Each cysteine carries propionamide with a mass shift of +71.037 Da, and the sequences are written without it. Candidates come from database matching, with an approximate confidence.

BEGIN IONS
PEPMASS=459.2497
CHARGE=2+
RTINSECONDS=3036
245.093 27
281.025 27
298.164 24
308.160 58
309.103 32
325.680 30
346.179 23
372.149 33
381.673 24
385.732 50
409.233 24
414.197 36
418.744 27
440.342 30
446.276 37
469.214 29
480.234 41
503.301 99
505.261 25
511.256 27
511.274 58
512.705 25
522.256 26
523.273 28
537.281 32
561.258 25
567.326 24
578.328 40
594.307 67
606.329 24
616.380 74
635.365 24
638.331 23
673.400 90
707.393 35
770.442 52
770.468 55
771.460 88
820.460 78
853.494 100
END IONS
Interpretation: M(+15.99)PGIGWLK
Reliability: 0.99
Mods: oxidation on M1; Elemental formula: C43H68N10O10S; Precursor error: +0.9 ppm; Intensity explained: 30%; Cleavages seen: 5 of 7; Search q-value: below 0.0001; Observed mass: 916.485 Da; Residues whose order the peaks leave open: W6-K8
Fragment matches: 245.093 is b2+ | 385.732 is y7++ | 446.276 is y3+ | 503.301 is y4+ | 594.307 is b6-CH4SO+ | 616.380 is y5+ | 673.400 is y6+ | 770.468 is y7+

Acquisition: organism=Homo sapiens. Sample conditions: material: cerebral cortex; clinical group: chronic traumatic encephalopathy; extract: sarkosyl-insoluble fraction. Proteolytic enzyme: trypsin. Measurements were performed with timsTOF Pro as the instrument.